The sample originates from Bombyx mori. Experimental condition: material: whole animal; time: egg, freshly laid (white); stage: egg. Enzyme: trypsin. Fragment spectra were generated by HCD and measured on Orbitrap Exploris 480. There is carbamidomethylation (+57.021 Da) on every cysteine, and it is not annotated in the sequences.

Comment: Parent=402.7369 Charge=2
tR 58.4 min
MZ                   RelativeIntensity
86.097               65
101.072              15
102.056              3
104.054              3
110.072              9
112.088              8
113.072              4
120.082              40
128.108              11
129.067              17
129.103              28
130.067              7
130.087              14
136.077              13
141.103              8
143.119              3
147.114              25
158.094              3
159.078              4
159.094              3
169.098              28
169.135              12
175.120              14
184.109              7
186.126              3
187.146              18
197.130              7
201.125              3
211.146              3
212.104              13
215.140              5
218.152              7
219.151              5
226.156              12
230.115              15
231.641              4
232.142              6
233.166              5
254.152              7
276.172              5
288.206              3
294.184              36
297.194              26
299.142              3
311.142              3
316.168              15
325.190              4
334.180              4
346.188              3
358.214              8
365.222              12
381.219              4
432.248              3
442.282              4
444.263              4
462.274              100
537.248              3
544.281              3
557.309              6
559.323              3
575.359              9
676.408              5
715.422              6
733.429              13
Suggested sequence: AGTLPAFK, probability 99%
PTMs: none; Molecular formula: C38H61N9O10; Monoisotopic mass: 803.4541 Da; Cleavages seen: 7 of 7; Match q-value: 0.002; Specificity: one end was not made by the enzyme; Order not shown by the fragments: none
Matched peaks:
ion	m/z
imm(L/I)	86.097
a2	101.072
imm(F)	120.082
b2	129.067
y1-H2O	129.103
y1-NH3	130.087
PA-CO internal	141.103
y1	147.114
GT internal	159.078
PA internal	169.098
TL-CO internal	187.146
TL-H2O internal	197.130
LP internal	211.146
b3-H2O	212.104
TL internal	215.140
b3	230.115
y4^2+	231.641
y2-H2O	276.172
y2	294.184
PAF internal	316.168
b4-H2O	325.190
y7-H2O^2+	358.214
y3	365.222
y4-H2O	444.263
y4	462.274
y5	575.359
y6	676.408
y7-H2O	715.422
y7	733.429